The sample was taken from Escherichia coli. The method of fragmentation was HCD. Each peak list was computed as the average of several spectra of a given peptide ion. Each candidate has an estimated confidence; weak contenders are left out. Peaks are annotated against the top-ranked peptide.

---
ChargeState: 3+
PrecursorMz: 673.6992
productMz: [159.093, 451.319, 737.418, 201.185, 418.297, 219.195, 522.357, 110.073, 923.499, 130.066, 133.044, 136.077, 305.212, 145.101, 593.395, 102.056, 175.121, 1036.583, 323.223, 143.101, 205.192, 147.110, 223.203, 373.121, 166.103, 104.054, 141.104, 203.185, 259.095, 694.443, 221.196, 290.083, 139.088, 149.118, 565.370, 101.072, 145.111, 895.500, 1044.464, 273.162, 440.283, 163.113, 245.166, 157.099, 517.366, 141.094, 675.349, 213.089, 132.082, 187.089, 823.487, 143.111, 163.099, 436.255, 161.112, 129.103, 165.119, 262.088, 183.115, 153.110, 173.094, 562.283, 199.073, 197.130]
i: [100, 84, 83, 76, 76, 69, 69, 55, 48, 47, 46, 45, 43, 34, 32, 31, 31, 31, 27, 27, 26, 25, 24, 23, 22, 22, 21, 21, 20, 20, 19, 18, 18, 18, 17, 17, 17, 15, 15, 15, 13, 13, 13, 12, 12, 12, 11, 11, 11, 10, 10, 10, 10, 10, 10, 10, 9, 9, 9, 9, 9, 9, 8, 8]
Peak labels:
* 451.319 = y1 +K(+304.21)
* 522.357 = y2 +A
* 593.395 = y3 +A
* 694.443 = y4 +T
* 823.487 = y5 +E
* 418.297 = b1 +(+304.21)-I
* 565.370 = b2 +F
* 737.418 = b4 +GD
* 923.499 = b5 +W
* 1036.583 = b6 +L
* 895.500 = a5
* 102.056 = immonium E
* 133.044 = immonium C(cam)
* 159.093 = immonium W
* 305.212 = cleaved tag
Interpretation: (+304.21)-IFGDWLC(+57.02)ETAAK(+304.21)
Certainty: 99%
Modified residues: an iTRAQ 8-plex tag on the N-terminus, carbamidomethylation on C7 and an iTRAQ 8-plex tag on K12; Molecular formula: C78[13C]14H143N21[15N]2O25S; Monoisotopic mass: 2018.0757 Da; Intensity explained: 42%; Bonds covered: 10 of 11; Organism: Escherichia coli